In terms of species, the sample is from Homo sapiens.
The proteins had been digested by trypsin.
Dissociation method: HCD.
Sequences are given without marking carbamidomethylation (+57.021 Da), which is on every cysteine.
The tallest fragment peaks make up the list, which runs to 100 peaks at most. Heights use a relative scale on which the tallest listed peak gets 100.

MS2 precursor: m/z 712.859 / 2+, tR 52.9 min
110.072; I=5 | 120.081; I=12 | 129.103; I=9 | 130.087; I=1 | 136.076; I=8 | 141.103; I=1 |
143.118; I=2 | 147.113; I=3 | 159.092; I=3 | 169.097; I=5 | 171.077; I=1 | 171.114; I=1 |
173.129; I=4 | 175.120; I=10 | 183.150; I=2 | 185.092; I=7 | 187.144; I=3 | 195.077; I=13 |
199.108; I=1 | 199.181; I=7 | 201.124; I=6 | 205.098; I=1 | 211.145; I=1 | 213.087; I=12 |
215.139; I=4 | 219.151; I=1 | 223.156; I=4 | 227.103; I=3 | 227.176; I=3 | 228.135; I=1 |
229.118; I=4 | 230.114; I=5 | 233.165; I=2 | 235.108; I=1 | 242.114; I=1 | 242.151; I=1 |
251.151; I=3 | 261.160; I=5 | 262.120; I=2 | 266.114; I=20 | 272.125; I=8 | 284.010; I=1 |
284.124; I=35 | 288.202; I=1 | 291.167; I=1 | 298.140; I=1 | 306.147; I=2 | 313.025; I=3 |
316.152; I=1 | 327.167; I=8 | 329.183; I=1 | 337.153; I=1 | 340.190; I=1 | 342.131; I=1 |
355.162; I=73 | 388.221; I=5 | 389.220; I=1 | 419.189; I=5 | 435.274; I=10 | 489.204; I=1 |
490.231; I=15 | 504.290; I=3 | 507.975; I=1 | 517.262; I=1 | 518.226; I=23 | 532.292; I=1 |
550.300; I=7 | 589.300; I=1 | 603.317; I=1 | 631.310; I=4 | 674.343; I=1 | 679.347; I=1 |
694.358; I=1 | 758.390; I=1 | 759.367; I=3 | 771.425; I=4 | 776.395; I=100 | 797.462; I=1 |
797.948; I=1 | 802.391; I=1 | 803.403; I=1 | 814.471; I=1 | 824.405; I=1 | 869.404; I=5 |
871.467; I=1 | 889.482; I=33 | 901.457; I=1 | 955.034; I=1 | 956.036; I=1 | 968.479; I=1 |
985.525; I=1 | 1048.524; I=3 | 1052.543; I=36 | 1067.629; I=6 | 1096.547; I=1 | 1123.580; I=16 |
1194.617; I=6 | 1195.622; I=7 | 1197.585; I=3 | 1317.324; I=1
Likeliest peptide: (ac)-TSAAYLPEDFIR [almost certain, 99%]
Mods: acetylation on the N-terminus; Calculated mass: 1423.6983 Da; Share of listed intensity explained: 66%; Source protein: Interleukin-1 receptor-associated kinase-like 2 (IRAK2, O43187); Protein's organism: Homo sapiens; Measured neutral mass: 1423.703 Da
Identified fragments: 120.081 imm. F, 136.076 imm. Y, 175.120 y1, 183.150 int LP-CO, 199.108 int PE-CO, 211.145 int LP, 213.087 b2-H2O, 227.103 int PE, 230.114 int SAA, 233.165 int FI-CO, 235.108 int AY, 261.160 int FI, 284.124 b3-H2O, 288.202 y2, 306.147 int AAY, 340.190 int LPE, 342.131 int PED, 355.162 b4-H2O, 435.274 y3, 518.226 b5-H2O, 532.292 y4-H2O, 550.300 y4, 589.300 y10-NH3 2+, 631.310 b6-H2O, 679.347 y5, 758.390 y6-H2O, 759.367 y6-NH3, 776.395 y6, 871.467 y7-H2O, 889.482 y7, 1052.543 y8, 1123.580 y9, 1194.617 y10, 1195.622 y10 isotope